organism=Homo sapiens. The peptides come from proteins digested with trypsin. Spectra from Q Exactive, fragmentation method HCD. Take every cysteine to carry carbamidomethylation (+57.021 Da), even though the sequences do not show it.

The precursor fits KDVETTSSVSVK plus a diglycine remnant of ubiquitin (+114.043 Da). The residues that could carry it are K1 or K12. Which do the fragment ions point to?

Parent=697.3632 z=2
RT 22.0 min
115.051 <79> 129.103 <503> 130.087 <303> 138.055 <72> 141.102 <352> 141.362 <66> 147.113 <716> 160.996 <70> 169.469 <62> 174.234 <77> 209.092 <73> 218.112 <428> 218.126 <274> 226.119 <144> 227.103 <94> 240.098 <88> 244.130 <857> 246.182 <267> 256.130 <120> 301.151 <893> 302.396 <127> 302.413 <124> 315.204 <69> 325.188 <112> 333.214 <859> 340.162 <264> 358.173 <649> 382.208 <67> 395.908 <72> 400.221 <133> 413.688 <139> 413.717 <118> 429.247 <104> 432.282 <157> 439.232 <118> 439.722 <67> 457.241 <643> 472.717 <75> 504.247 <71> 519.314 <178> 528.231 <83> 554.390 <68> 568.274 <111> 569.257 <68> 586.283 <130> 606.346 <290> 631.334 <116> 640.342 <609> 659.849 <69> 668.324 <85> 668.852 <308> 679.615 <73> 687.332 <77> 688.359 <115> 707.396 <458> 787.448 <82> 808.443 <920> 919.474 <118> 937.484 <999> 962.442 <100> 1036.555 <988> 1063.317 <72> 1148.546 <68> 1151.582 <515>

Localization to K1 is in line with y8 at 808.443, y9 at 937.484 and y10 at 1036.555; localization to K12 is not. The modification resides on K1; written in full, K(gg)DVETTSSVSVK.

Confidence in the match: 99%
Peak labels: 147.113 y1, 246.182 y2, 333.214 y3, 432.282 y4, 519.314 y5, 606.346 y6, 707.396 y7, 808.443 y8, 937.484 y9, 1036.555 y10, 1151.582 y11, 358.173 b2, 457.241 b3, 586.283 b4, 687.332 b5, 962.442 b8, 1148.546 b10, 129.103 y1-H2O, 130.087 y1-NH3, 315.204 y3-H2O, 919.474 y9-H2O, 340.162 b2-H2O, 439.232 b3-H2O, 568.274 b4-H2O, 569.257 b4-NH3, 472.717 b8-H2O 2+, 429.247 a3, 688.359 precursor-H2O 2+